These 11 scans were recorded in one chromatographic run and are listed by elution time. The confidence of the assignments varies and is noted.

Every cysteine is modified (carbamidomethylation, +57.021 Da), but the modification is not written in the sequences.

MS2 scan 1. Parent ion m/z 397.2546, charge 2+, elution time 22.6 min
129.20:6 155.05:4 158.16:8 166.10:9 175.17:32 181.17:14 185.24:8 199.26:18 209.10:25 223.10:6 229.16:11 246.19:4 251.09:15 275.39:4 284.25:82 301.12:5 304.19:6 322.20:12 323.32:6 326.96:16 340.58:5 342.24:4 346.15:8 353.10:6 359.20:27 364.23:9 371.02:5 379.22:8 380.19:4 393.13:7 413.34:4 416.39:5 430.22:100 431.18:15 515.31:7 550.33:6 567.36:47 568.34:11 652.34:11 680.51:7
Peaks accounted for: 158.16 y_1-NH3+; 175.17 y_1+; 199.26 a_2+; 209.10 b_2-H2O+; 229.16 y_2-NH3+; 246.19 y_2+; 284.25 y_5++; 342.24 y_3-NH3+; 346.15 b_3-H2O+; 359.20 y_3+; 364.23 b_3+; 413.34 y_4-NH3+; 430.22 y_4+; 431.18 y_4+ isotope; 550.33 y_5-NH3+; 567.36 y_5+; 568.34 y_5+ isotope; 680.51 y_6+
Interpretation: LLHALAR (confidence 45%) or LLHAIAR (confidence 45%)

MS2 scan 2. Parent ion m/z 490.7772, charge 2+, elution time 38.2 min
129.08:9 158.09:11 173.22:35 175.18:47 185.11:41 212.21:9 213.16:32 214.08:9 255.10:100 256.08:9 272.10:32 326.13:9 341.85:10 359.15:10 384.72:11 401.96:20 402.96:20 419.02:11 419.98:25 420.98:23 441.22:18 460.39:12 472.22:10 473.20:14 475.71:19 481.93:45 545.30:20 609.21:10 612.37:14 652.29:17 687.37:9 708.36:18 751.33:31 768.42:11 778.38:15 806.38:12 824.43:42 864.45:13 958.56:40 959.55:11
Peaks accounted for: 129.08 a_1+; 158.09 y_1-NH3+; 175.18 y_1+; 214.08 b_2+; 255.10 y_2-NH3+; 272.10 y_2+; 481.93 p-H2O++; 652.29 b_7+; 778.38 a_9+; 806.38 b_9+; 824.43 y_9+
Interpretation: RGAGGPRGPR (confidence 85%)

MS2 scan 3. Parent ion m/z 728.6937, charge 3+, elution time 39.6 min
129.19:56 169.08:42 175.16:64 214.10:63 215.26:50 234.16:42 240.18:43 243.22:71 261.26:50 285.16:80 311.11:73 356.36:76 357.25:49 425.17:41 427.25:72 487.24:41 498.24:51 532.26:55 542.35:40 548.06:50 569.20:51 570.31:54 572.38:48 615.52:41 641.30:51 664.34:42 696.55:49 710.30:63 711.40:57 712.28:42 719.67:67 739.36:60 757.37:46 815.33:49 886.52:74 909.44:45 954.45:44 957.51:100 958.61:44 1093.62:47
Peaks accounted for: 129.19 y_1-H2O+; 214.10 a_2+; 570.31 y_4+; 815.33 y_6+; 954.45 b_8+
Interpretation: QLENLVQELSQSNMM[Oxidation]LYK (confidence 40%)

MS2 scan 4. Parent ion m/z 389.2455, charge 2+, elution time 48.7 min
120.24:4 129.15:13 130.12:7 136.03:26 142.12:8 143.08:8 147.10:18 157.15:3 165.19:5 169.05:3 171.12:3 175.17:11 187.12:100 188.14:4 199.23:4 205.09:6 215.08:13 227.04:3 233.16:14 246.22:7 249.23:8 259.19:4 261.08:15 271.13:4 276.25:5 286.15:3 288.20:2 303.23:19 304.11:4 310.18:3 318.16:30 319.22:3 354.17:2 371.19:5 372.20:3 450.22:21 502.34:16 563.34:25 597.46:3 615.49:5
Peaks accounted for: 129.15 y_1-H2O+; 147.10 y_1+; 187.12 a_2+; 215.08 b_2+; 246.22 y_2+; 286.15 y_3-NH3+; 303.23 y_3+; 310.18 b_3-H2O+; 450.22 y_4+; 563.34 y_5+
Interpretation: TILFGVK (confidence 90%)

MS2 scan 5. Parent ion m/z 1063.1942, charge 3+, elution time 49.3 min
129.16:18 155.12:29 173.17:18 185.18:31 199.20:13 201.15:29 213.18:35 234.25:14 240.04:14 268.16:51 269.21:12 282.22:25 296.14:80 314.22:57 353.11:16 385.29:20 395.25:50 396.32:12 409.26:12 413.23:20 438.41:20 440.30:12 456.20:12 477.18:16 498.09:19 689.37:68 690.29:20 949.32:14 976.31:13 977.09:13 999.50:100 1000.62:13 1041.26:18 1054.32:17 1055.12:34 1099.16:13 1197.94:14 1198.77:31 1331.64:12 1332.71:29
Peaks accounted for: 129.16 y_1-H2O+; 185.18 a_2+; 213.18 b_2+; 234.25 y_2+; 314.22 b_3+; 385.29 a_4+; 395.25 b_4-H2O+; 396.32 b_4-H2O+ isotope; 409.26 y_7++; 413.23 b_4+; 477.18 y_4+; 689.37 y_6+; 690.29 y_6+ isotope; 949.32 y_19++; 1099.16 y_22++; 1197.94 y_24++; 1331.64 y_27++
Interpretation: IVTVLPGLPTSPDSASSACGNSSATKPDKDSK (confidence 90%)

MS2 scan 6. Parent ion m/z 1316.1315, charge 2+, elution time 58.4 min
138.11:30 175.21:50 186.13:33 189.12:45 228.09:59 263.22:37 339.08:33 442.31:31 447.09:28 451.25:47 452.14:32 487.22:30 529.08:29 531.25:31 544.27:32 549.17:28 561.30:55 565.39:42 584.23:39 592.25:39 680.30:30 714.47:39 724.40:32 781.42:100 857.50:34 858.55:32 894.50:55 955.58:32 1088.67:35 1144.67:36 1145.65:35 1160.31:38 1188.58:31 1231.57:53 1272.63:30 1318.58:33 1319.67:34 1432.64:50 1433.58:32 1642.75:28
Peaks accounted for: 175.21 y_1+; 189.12 b_2+; 228.09 b_3-H2O+ or y_2-H2O+; 447.09 y_4+; 487.22 b_5+; 561.30 y_5+; 584.23 b_6-NH3+; 714.47 b_7+; 724.40 y_6+; 781.42 y_7+; 894.50 y_8+; 1144.67 y_10+; 1231.57 y_11+; 1272.63 y_24++; 1318.58 y_12+; 1319.67 y_12+ isotope; 1432.64 y_13+; 1433.58 y_13+ isotope; 1642.75 y_15+
Interpretation: STGQLNLSTSPINSSSYLGYNSNAR (confidence 99%)

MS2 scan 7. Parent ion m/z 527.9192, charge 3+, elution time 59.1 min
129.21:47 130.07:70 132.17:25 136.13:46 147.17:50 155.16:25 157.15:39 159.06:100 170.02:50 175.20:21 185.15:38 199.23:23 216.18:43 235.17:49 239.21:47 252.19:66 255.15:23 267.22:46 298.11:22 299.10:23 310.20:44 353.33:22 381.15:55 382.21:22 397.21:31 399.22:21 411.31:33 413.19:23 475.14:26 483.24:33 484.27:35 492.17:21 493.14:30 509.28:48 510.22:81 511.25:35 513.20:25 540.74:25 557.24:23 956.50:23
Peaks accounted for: 136.13 imm. Y; 147.17 y_1+; 159.06 imm. W; 298.11 b_2-H2O+; 310.20 y_2+; 381.15 b_6++; 411.31 y_6++; 540.74 y_9++
Interpretation: WEWGTTHNFLYK (confidence 90%)

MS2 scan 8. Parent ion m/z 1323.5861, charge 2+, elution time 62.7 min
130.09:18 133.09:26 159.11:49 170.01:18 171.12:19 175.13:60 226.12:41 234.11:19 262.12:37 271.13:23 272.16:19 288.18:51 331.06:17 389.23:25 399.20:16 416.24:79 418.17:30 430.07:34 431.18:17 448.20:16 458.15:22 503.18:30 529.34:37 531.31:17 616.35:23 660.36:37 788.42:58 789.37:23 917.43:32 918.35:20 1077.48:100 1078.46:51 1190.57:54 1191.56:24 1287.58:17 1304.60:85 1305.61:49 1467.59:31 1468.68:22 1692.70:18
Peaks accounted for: 175.13 y_1+; 271.13 y_2-NH3+ or b_2-NH3+; 288.18 y_2+; 399.20 y_3-NH3+; 416.24 y_3+; 430.07 b_3-H2O+; 448.20 b_3+; 529.34 y_4+; 531.31 b_4-H2O+; 660.36 y_5+; 788.42 y_6+; 789.37 y_6+ isotope; 917.43 y_7+; 918.35 y_7+ isotope; 1077.48 y_8+; 1078.46 y_8+ isotope; 1190.57 y_9+; 1191.56 y_9+ isotope; 1287.58 y_10-NH3+; 1304.60 y_10+; 1305.61 y_10+ isotope; 1467.59 y_11+; 1468.68 y_11+ isotope; 1692.70 y_13+
Interpretation: WTCTSSGSSPQYNICEQMIQIR (confidence 99%)

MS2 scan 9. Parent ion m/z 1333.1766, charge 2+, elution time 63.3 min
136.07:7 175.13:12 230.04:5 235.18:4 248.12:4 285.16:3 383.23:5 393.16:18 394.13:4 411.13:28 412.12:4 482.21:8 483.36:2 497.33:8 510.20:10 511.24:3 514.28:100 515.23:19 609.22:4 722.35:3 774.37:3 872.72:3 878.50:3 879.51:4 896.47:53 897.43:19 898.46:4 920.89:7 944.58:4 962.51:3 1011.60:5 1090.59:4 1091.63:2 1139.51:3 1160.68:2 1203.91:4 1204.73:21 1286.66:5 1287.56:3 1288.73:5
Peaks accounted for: nothing assigned
Interpretation: no confident match

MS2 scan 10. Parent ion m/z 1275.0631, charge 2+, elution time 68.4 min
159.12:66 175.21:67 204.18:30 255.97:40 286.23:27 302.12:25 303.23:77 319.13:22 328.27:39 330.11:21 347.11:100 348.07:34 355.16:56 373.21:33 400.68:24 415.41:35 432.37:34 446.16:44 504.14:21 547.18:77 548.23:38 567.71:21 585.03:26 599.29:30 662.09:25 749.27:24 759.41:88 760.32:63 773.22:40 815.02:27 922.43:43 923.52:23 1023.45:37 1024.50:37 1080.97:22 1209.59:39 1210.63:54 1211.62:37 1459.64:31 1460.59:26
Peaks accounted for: 175.21 y_1+; 286.23 y_2-NH3+; 303.23 y_2+; 319.13 a_2+; 330.11 b_2-NH3+; 347.11 b_2+; 432.37 y_3+; 446.16 b_3+; 547.18 y_4+; 759.41 y_6+; 922.43 y_7+; 923.52 y_7+ isotope; 1023.45 y_8+; 1209.59 y_9+; 1459.64 y_11+; 1460.59 y_11+ isotope
Interpretation: WCVLSGNCISYWTYPDDEKR (confidence 99%)

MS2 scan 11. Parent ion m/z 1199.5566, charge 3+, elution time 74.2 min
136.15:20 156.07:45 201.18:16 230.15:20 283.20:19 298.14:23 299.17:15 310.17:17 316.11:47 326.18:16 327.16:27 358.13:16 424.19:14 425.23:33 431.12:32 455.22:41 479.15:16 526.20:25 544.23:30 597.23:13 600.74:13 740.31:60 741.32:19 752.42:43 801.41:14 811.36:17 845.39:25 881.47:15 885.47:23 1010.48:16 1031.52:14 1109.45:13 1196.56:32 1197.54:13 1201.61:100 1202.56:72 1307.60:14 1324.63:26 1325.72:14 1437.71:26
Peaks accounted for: nothing assigned
Interpretation: unidentified

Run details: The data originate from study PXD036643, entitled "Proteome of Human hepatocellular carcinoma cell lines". The sample originates from Homo sapiens. Cells lysed in T-PER with sonication, FASP trypsin digestion, high-pH reversed-phase tip fractionation into six fractions; nanoLC C18 80-min gradient on Orbitrap Fusion Lumos, DDA with HCD and ion-trap MS2. Recorded for this sample: run type: fraction series; strain: HCCLM3; material: cultured cells; health: hepatocellular carcinoma; medium: DMEM with 10% fetal bovine serum; extract: whole-cell lysate tryptic peptides, high-pH reversed-phase fractionated; fraction: 6. The protease here was trypsin. The fragments were produced by HCD. Fragments were measured at unit resolution, so match them within 0.5 m/z.